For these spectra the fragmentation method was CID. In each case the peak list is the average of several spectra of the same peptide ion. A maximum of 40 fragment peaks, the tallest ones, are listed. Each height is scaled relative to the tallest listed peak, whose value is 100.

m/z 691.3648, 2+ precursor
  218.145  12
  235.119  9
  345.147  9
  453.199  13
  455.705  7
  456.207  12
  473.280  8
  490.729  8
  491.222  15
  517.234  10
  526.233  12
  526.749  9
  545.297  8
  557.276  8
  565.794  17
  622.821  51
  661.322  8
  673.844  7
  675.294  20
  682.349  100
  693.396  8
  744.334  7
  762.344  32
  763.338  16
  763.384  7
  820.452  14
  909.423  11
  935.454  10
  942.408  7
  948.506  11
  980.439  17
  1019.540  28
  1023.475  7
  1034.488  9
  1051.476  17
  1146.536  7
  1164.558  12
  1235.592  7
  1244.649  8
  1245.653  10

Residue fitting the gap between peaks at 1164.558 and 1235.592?
Delta = 71.034; match: alanine (A) (residue mass 71.037).

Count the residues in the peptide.
13 residues long.

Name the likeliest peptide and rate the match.
HPQAQEAFAALAK, probability 99%

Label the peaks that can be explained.
218.145 is y2+; 820.452 is y8+; 948.506 is y9+; 1019.540 is y10+; 1244.649 is y12+; 622.821 is y12++; 235.119 is b2+; 762.344 is b7+; 909.423 is b8+; 980.439 is b9+; 490.729 is b9++; 1051.476 is b10+; 526.233 is b10++; 1164.558 is b11+; 1235.592 is b12+; 565.794 is y11-NH3++; 744.334 is b7-H2O+; 1034.488 is b10-NH3+; 517.234 is b10-H2O++; 1146.536 is b11-H2O+; 1023.475 is a10+; 682.349 is parent-H2O++; 763.338 is b7+ isotope; 1245.653 is y12+ isotope

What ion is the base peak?
For m/z 682.349, the assignment is parent-H2O++: the whole peptide after loss of water.

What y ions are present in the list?
y2, y8, y9, y10 and y12.

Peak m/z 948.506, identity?
The ion observed at m/z 948.506 is y9+. It represents the last 9 residues (QEAFAALAK), charge 1+.